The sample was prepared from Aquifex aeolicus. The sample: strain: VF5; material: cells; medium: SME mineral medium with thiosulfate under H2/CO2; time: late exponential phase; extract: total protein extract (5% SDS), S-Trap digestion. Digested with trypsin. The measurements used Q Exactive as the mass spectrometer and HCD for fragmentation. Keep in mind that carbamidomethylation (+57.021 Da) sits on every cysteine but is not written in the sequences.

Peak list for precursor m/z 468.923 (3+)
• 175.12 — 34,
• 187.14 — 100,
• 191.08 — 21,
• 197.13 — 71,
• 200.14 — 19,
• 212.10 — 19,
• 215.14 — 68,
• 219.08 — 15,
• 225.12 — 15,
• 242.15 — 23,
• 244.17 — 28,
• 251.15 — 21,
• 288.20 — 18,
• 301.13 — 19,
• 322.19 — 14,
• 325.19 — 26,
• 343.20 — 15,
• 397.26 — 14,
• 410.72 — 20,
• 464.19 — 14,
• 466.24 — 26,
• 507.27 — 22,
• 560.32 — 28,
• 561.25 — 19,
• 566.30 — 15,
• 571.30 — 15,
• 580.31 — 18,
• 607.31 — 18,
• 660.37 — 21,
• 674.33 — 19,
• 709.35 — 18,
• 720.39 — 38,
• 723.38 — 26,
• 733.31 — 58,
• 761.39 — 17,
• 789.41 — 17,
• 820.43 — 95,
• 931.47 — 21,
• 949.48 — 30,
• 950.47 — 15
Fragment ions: 397.26 y3+, 560.32 y4+, 723.38 y5+, 820.43 y6+, 410.72 y6++, 949.48 y7+, 242.15 b2+, 343.20 b3+, 931.47 y7-H2O+, 466.24 y7-H2O++, 225.12 b2-NH3+, 325.19 b3-H2O+, 464.19 internal YYH, 561.25 internal PYYH, 674.33 internal PYYHL
Assignment: IQTIEPYYHLK
ID confidence: very high
PTMs: none; Elemental formula: C67H101N15O18; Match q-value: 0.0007; Protein: Nitroreductase domain-containing protein (aq_922, O67067); Protein positions: 524-534; Precursor neutral mass: 1403.747 Da